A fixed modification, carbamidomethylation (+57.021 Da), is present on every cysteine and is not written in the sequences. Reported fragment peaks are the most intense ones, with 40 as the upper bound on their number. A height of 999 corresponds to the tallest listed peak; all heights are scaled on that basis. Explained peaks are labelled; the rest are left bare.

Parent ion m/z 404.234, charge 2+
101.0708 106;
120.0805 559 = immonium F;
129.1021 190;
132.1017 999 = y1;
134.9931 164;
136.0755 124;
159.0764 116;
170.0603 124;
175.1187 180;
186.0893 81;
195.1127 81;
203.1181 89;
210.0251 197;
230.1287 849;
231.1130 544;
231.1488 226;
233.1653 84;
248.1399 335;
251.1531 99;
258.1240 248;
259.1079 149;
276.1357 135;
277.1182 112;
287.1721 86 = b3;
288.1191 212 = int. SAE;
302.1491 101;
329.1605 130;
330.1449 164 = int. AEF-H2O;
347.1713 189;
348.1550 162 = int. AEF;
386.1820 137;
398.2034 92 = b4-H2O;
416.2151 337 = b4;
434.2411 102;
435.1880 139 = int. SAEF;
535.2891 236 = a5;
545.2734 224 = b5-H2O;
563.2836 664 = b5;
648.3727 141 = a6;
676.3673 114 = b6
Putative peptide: KSAEFLL
Certainty: very likely
Modifications: none; Intensity explained: 46%; Bond coverage: 4 of 6; From protein: Large ribosomal subunit protein uL22 (Rpl17, Q9CPR4); Organism: Mus musculus; Neutral mass: 806.453 Da; Termini: one end was not made by the enzyme; Residues whose order the peaks leave open: K1-A3

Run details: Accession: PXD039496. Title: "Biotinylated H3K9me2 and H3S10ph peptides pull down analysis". Species of origin: Mus musculus. Mouse spermatogonial stem cells were differentiated in vitro for 48 h by co-culture with testicular somatic cells, and lysates were used for pull-down with biotinylated histone H3 peptides. Unmodified H3, H3K9me2 and H3S10ph peptide baits (three replicates each) were compared to identify modification-specific binding proteins. The proteins had been digested by trypsin. MS used: Orbitrap Fusion Lumos. Fragment peaks have been charge-reduced to 1+ wherever their charge could be determined.